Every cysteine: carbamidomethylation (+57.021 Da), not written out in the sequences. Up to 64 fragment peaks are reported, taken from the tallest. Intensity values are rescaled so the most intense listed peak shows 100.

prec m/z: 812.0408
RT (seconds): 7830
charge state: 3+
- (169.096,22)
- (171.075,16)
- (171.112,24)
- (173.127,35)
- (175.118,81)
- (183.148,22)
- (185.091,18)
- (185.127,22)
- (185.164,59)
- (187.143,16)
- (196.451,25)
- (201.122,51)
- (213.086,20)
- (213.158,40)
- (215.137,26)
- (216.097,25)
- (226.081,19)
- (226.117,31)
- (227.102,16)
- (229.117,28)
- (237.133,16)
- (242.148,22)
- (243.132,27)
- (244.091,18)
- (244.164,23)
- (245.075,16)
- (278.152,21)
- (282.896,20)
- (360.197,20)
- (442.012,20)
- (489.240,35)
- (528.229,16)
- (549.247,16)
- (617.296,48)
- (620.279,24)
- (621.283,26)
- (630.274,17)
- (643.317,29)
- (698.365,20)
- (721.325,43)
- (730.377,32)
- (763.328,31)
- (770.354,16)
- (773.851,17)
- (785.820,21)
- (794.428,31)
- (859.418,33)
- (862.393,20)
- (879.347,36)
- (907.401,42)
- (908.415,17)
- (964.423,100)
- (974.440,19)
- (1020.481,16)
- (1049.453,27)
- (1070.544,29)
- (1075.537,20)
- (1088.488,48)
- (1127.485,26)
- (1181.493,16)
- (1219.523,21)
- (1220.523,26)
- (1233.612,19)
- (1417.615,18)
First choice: ETVTDLEAINEMNDELQENAR
Confidence: 0.90
Modified residues: none
Calculated monoisotopic mass: 2433.0966 Da
Precursor error: +1.6 ppm
Matched intensity: 24%
Source protein: Dynactin subunit 1 (DCTN1, A0A671VQY2)
Position in protein: 460-480
Taxon: Sparus aurata
Order not shown by the fragments: E1-E11, N19-A20
Peak assignments: y1 at 175.118 | y5 at 617.296 | y9 at 1088.488 | y4 at 489.240 | y7 at 859.418 | y6 at 730.377 | y10 iso1 at 1220.523 | y10 at 1219.523 | b2-H2O at 213.086 | y3 at 360.197 | y8 at 974.440 | b7-H2O at 770.354 | b5-H2O at 528.229

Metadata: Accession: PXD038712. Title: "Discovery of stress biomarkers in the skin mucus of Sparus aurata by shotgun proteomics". Source species: Sparus aurata. The sample: material: skin mucus; treatment: repeated net-handling. Proteins were proteolysed with trypsin. Mass spectrometer used: Q Exactive.